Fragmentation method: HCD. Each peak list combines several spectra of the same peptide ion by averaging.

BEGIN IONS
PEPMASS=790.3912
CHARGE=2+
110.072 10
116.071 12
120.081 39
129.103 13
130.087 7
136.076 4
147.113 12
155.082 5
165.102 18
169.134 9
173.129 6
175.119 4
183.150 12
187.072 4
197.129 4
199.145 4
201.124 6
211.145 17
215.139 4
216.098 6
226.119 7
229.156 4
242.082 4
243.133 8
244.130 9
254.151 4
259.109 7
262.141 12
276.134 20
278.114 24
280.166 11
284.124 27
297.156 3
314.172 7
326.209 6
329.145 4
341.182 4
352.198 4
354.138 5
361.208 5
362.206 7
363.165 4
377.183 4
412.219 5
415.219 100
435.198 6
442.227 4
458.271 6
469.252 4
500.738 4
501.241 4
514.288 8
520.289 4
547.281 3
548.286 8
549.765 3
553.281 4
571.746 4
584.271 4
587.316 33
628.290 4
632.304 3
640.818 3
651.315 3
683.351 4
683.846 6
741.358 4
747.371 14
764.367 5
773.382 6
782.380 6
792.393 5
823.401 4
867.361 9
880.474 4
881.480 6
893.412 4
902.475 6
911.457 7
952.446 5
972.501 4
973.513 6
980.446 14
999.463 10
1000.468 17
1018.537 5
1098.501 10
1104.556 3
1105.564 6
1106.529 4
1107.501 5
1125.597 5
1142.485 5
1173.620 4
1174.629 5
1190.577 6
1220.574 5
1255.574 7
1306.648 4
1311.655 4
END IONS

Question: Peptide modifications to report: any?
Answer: None to report.

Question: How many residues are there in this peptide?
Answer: It contains 14 residues.

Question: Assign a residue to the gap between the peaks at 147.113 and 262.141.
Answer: Taking the difference yields 115.028, in agreement with aspartate (D), residue mass 115.027.

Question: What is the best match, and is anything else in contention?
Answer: VDNFSHAYTALVDK - 99%

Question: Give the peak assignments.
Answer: immonium H = 110.072; immonium F = 120.081; y1-H2O+ = 129.103; y1-NH3+ = 130.087; immonium Y = 136.076; y1+ = 147.113; y2-H2O+ = 244.130; y2+ = 262.141; b3+ = 329.145; y3+ = 361.208; b12-NH3++ = 651.315; y12++ = 683.351; y12++ M+1 = 683.846; y7-NH3+ = 792.393; y8+ = 880.474; y10+ = 1104.556

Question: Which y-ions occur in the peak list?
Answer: y1, y2, y3, y8, y10 and y12.